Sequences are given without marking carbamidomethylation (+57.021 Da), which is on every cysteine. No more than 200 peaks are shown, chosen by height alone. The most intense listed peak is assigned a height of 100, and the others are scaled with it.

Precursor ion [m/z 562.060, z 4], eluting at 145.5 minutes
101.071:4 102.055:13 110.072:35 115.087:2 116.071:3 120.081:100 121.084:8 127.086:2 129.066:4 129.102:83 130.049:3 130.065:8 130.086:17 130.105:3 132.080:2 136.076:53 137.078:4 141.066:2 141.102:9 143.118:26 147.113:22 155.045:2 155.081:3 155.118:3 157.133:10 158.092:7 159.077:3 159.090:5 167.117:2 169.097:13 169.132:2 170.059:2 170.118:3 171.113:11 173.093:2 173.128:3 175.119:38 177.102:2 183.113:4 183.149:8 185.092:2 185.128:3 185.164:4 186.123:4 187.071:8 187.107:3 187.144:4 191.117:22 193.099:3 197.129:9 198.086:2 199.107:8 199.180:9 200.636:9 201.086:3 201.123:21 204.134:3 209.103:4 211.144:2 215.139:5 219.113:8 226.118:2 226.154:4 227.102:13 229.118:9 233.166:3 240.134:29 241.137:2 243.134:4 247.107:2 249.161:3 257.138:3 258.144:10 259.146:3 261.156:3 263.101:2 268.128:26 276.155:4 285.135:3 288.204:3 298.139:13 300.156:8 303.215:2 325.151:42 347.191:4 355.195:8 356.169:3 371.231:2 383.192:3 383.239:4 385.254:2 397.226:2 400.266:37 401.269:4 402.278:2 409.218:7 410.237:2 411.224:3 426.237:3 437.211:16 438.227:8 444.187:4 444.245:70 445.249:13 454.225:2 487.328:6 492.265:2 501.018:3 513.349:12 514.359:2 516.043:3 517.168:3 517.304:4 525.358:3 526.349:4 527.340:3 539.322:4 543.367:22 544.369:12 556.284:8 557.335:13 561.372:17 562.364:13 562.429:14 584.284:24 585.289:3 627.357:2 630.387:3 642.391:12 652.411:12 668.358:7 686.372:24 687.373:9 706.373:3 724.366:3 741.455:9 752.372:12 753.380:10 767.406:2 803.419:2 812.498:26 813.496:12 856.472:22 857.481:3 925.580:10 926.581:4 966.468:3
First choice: DLAHFPAVDPEKIAVEIPKR
Estimated confidence: 0.90
Modifications: none
Molecular formula: C103H165N27O29
Calculated mass: 2244.2267 Da
Backbone bonds with an ion: 15 of 19
Source protein: Protein O-glucosyltransferase 2 (POGLUT2, Q6UW63)
Observed mass: 2244.211 Da
Residues whose order the peaks leave open: D1-L2, P6-A7, V8-D9, P10-E11
Peak annotations:
- imm(F), 120.081
- y1, 175.119
- y3, 400.266
- imm(H), 110.072
- y7, 812.498
- b5, 584.284
- a2, 201.123
- b4, 437.211
- imm(E), 102.055
- y4, 513.349
- y7 13C, 813.496
- y5, 642.391
- b7, 752.372
- b7 13C, 753.380
- y8, 925.580
- b2, 229.118
- y6, 741.455
- y3^2, 200.636
- a5, 556.284
- imm(F) 13C, 121.084
- int. PEK, 355.195
- b3, 300.156
- b4^2, 219.113
- a4, 409.218
- y1-NH3, 158.092
- y3 13C, 401.269
- y3-NH3, 383.239
- int. PEKIA, 539.322
- y8 13C, 926.581
- b5 13C, 585.289
- int. AHF, 356.169
- b9, 966.468
- y9^2, 527.340
- int. PAVD, 383.192
- y6^2, 371.231
- y2, 303.215

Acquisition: Species sampled: Homo sapiens. Sample details: strain: HUVEC (primary human umbilical vein endothelial cells); material: endothelial cells; treatment: interleukin 1-beta; extract: cytoplasmic fraction; method: Q Exactive, data-dependent acquisition, label-free. Enzyme: trypsin. The peptide ions were fragmented by HCD.